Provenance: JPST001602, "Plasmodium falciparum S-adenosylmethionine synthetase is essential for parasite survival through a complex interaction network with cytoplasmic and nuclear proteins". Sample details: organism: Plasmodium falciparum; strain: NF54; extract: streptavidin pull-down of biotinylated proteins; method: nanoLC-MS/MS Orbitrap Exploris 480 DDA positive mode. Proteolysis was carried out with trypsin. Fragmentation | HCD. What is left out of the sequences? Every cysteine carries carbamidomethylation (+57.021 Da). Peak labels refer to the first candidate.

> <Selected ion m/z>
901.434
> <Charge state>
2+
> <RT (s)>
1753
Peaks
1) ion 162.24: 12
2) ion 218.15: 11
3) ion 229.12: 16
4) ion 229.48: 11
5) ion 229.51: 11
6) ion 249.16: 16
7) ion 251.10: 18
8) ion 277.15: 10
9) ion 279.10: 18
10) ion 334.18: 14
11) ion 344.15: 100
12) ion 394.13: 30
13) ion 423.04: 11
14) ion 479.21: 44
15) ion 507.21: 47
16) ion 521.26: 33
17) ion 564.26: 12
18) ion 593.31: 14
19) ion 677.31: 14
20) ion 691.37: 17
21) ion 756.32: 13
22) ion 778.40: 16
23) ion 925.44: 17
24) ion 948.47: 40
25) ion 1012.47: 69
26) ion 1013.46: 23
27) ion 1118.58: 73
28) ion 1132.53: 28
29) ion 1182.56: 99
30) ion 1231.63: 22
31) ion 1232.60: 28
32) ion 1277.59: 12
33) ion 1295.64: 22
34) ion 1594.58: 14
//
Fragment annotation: y2 at 218.15; b2 at 229.12; int. DY-CO at 251.10; int. DY at 279.10; int. YIG at 334.18; b3 at 344.15; int. DDY at 394.13; a4 at 479.21; b4 at 507.21; y5 at 521.26; b6 at 677.31; y7 at 691.37; y8 at 778.40; y9 at 925.44; y10-CH4SO at 948.47; y10 at 1012.47; y12-CH4SO at 1118.58; y12 at 1182.56; y13 at 1295.64
Best candidate: IDDYIGISM(ox)SGITSDAK 99%
Modifications: oxidation on M9 | Elemental formula: C76H124N18O30S | Monoisotopic mass: 1800.8451 Da | Share of listed intensity explained: 75% | Precursor neutral mass: 1800.853 Da